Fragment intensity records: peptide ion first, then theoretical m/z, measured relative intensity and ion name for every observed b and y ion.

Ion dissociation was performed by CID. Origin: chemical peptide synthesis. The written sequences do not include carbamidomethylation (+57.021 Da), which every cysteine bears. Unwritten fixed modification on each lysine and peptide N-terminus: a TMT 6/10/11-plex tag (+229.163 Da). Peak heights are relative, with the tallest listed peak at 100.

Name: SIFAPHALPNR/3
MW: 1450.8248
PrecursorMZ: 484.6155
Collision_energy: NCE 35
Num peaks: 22
175.119 8 y1
285.672 2 y5 2+
289.162 2 y2
354.201 10 y6 2+
386.215 30 y3
402.727 55 y7 2+
430.286 8 b2
438.246 3 y8 2+
441.755 79 b6 2+
477.274 41 b7 2+
499.299 29 y4
511.780 1 y9 2+
533.816 25 b8 2+
568.322 5 y10 2+
570.336 61 y5
577.355 17 b3
582.342 3 b9 2+
639.364 18 b10 2+
648.392 100 b4
707.395 17 y6
745.445 9 b5
804.448 6 y7

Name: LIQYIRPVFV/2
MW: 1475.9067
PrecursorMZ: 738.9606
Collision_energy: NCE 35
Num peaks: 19
265.155 11 y2
343.254 67 b1
447.266 1 y7 2+
456.338 45 b2
461.276 12 y4
508.826 100 b6 2+
511.295 1 y8 2+
557.353 11 b7 2+
567.837 2 y9 2+
584.397 46 b3
606.887 9 b8 2+
617.377 22 y5
747.460 31 b4
860.544 29 b5
893.524 22 y7
1016.645 11 b6
1021.583 32 y8
1134.667 24 y9
1212.767 1 b8

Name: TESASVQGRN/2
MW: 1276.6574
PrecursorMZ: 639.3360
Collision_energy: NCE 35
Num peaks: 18
287.159 4 y5 2+
330.675 1 y6 2+
331.218 7 b1
346.183 4 y3
366.193 1 y7 2+
460.260 28 b2
474.242 7 y4
547.292 11 b3
573.310 100 y5
618.330 44 b4
660.342 8 y6
705.362 19 b5
731.379 6 y7
804.430 21 b6
818.411 21 y8
932.489 22 b7
947.454 8 y9
989.510 4 b8